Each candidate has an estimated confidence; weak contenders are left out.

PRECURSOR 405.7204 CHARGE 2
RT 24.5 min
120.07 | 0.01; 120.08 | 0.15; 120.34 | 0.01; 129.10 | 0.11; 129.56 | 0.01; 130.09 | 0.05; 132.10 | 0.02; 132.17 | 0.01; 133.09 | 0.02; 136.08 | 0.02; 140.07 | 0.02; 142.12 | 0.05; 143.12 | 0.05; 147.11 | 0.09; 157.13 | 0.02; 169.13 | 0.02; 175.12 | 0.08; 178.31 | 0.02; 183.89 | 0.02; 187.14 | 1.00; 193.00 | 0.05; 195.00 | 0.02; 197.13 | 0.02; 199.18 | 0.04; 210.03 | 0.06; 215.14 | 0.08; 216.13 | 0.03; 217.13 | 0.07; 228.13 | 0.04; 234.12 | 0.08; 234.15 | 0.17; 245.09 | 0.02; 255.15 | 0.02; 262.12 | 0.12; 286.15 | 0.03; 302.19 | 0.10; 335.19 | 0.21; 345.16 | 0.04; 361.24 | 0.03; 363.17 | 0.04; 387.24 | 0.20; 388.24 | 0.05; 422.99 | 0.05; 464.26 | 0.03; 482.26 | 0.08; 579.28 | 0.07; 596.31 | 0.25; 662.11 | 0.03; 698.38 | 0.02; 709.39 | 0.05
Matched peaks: 147.11: y1 +K, 234.15: y2 +S, 335.19: y3 +T, 482.26: y4 +F, 596.31: y5 +N, 709.39: y6 +L, 215.14: b2 +TL, 129.10: y1-H2O, 130.09: y1-NH3, 216.13: y2-H2O, 464.26: y4-H2O, 579.28: y5-NH3, 197.13: b2-H2O, 187.14: a2, 228.13: int. LN, 234.12: int. NF-CO, 262.12: int. NF, 345.16: int. NFT-H2O, 363.17: int. NFT, 120.08: imm. F
Interpretation: TLNFTSK
Confidence: high, 99%
Modifications: none
Molecular formula: C36H59N9O12
Error: -2.6 ppm
Intensity explained: 70%
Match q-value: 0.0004
Observed mass: 809.426 Da
Order taken from the database: none

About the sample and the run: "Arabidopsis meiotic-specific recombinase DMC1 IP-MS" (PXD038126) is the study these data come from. Species of origin: Arabidopsis thaliana. Sample details: treatment: anti-FLAG immunoprecipitation. The proteins underwent trypsin digestion. Note that the data were acquired on Orbitrap Fusion Lumos with HCD fragmentation.